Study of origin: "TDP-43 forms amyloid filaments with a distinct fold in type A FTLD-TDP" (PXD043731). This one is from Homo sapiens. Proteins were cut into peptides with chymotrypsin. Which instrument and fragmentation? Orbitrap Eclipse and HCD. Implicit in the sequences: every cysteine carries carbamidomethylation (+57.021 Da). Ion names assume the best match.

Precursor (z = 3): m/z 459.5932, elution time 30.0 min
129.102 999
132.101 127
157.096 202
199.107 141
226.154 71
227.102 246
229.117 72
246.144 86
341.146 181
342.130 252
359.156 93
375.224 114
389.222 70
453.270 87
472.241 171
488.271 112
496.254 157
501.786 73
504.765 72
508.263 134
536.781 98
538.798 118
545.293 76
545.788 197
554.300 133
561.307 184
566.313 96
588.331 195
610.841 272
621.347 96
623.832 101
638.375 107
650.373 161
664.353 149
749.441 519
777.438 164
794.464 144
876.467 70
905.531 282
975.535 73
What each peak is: {"132.10": "y1", "246.14": "y2", "472.24": "y4", "561.31": "y9^2+", "610.84": "y10^2+", "157.10": "b2", "664.35": "b6", "777.44": "b7", "389.22": "b7^2+", "905.53": "b8", "453.27": "b8^2+", "566.31": "b10^2+", "229.12": "y2-NH3", "129.10": "a2", "749.44": "a7", "199.11": "int. PE-CO", "226.15": "int. KP", "227.10": "int. PE", "341.15": "int. PEN", "508.26": "int. VHRD"}
Putative peptide: GVVHRDLKPENL [moderate, 75%] / GVVHRDLKPENI [very weak, 20%]
Measured neutral mass: 1375.758 Da